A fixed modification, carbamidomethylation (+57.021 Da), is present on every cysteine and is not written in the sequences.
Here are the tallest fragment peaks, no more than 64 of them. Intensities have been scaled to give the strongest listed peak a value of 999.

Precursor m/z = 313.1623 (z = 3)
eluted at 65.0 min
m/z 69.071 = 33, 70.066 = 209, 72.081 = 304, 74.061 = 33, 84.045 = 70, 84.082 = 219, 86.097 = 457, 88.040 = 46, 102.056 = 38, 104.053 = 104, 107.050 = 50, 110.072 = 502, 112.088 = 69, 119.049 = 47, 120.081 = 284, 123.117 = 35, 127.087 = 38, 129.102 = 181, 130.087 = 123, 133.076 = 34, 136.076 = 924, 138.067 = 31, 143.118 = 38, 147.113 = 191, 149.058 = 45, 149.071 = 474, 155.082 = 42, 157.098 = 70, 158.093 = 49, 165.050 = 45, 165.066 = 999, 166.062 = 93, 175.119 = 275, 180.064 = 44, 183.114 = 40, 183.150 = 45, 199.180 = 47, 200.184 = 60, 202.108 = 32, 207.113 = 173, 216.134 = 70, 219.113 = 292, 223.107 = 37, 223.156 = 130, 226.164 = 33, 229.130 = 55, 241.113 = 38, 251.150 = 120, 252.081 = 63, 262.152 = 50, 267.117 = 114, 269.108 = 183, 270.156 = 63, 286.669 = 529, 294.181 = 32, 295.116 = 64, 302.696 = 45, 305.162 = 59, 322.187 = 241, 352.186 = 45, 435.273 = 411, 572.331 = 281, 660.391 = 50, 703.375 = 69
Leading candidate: AYMHIFR
Estimated confidence: 99%
Chemical formula: C44H64N12O9S; Monoisotopic mass: 936.4640 Da; Mass error: +1.1 ppm; Backbone bonds with an ion: 5 of 6; From protein: GB1/RHD3-type G domain-containing protein (atln-1, Q9BMU4); Protein positions: 342-348; Neutral mass: 936.465 Da; Residues the ladder does not order: A1-Y2
Peak identities: 136.076 (imm Y) | 286.669 (y4++) | 110.072 (imm H) | 86.097 (imm L/I) | 435.273 (y3+) | 120.081 (imm F) | 572.331 (y4+) | 175.119 (y1+) | 322.187 (y2+) | 269.108 (MH internal) | 207.113 (a2+) | 223.156 (HI-CO internal) | 251.150 (HI internal) | 104.053 (imm M) | 112.088 (imm R-NH3) | 703.375 (y5+) | 305.162 (y2-NH3+) | 158.093 (y1-NH3+) | 352.186 (y5++) | 241.113 (MH-CO internal)

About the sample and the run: Species in the dataset: Caenorhabditis elegans and Homo sapiens. Digest: trypsin. Recorded with HCD fragmentation (instrument: Q Exactive HF).